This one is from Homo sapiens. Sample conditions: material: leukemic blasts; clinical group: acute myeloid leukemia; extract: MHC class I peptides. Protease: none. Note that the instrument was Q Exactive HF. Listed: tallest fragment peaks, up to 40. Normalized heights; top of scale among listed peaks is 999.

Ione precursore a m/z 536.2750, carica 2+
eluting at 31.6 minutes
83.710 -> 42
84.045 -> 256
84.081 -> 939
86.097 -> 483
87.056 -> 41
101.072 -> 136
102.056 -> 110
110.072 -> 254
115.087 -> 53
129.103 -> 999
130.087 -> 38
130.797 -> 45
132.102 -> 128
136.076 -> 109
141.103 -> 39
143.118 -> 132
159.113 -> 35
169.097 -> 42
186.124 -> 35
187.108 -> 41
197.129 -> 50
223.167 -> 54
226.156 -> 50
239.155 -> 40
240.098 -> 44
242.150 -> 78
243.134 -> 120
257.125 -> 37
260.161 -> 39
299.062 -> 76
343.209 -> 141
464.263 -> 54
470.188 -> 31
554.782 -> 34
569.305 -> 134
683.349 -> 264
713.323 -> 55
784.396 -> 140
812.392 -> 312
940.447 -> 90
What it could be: {"VSRPENEQL": "almost certain, 99%"}
PTMs: none
Intensity explained: 45%
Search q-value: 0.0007
Source protein: Protein LSM14 homolog A (LSM14A, Q8ND56)
Organism: Homo sapiens
Assigned peaks:
m/z 86.097: Imm-L/I
m/z 812.392: b7
m/z 683.349: b6
m/z 84.045: Imm-E-H2O
m/z 343.209: b3
m/z 784.396: a7
m/z 101.072: Imm-Q
m/z 569.305: b5
m/z 132.102: y1
m/z 243.134: y2-NH3
m/z 102.056: Imm-E
m/z 940.447: b8
m/z 242.150: y2-H2O
m/z 169.097: b2-H2O
m/z 187.108: b2
m/z 87.056: Imm-N
m/z 260.161: y2
m/z 159.113: a2
m/z 470.188: PENE internal